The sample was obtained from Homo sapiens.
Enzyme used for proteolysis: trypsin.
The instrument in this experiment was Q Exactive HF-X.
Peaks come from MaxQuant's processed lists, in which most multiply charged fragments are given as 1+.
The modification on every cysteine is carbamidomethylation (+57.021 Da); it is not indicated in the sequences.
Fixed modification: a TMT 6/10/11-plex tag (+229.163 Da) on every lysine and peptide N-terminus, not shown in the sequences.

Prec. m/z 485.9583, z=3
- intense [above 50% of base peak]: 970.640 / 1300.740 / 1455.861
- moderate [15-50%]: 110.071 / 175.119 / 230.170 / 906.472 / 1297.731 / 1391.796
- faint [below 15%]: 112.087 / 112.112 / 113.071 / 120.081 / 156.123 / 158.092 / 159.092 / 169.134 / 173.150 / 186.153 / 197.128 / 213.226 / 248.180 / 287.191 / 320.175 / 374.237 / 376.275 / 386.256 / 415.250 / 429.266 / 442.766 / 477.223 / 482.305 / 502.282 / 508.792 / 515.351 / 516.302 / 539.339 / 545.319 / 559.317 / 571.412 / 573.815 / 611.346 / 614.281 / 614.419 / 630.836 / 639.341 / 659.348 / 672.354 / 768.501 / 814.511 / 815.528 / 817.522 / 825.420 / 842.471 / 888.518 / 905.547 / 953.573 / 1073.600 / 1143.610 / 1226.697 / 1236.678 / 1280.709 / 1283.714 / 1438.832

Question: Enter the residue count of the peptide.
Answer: Number of residues: 8.

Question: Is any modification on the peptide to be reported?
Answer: No, nothing to report.

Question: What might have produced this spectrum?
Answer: GQSHWVKR
Certainty: almost certain, 99%
Not ruled out: none

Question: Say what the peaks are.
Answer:
y1 +R	175.119
y4 +WVK	817.522
b1 +G	287.191
b2 +Q	415.250
b3 +S	502.282
b4 +H	639.341
b4++	320.175
b5 +W	825.420
y1-NH3	158.092
y2-NH3	515.351
y3-NH3	614.419
b6-H2O	906.472
a4	611.346
p	1455.861
H immonium	110.071
R-NH3 immonium	112.087
W immonium	159.092
whole tag	230.170

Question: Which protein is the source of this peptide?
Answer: Nucleoporin SEH1 (SEH1L, Q96EE3), residues 99 to 106.

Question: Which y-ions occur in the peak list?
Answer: y1 and y4.

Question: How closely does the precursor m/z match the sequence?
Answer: Since the calculated m/z is 485.9577, the error works out to +1.3 ppm.